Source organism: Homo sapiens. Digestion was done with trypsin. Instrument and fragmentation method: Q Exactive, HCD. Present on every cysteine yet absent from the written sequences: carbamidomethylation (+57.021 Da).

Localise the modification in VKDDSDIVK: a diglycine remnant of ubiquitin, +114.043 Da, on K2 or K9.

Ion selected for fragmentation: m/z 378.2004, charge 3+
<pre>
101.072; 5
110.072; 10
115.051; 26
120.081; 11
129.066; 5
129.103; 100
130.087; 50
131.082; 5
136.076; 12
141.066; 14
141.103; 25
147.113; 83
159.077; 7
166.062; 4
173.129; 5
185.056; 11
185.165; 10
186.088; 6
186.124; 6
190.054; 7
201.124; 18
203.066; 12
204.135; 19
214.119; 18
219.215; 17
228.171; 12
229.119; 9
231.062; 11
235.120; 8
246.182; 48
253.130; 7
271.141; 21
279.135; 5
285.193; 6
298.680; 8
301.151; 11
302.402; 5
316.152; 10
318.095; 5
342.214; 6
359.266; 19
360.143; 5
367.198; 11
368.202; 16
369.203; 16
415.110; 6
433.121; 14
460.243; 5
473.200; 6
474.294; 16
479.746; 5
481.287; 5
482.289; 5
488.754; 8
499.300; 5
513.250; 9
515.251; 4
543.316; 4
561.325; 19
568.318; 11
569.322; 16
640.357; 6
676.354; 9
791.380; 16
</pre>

What is seen for y1 at 147.113, y2 at 246.182 and y5 at 561.325 fits K2 and does not fit K9. K2 bears the modification, and the peptide is VK[GG]DDSDIVK.

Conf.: 99%
Identified fragments:
147.113 y1
246.182 y2
359.266 y3
474.294 y4
561.325 y5
676.354 y6
791.380 y7
342.214 b2
129.103 y1-H2O
130.087 y1-NH3
228.171 y2-H2O
543.316 y5-H2O
316.152 int SDI
318.095 int DDS
433.121 int DDSD
473.200 int K[GG]DD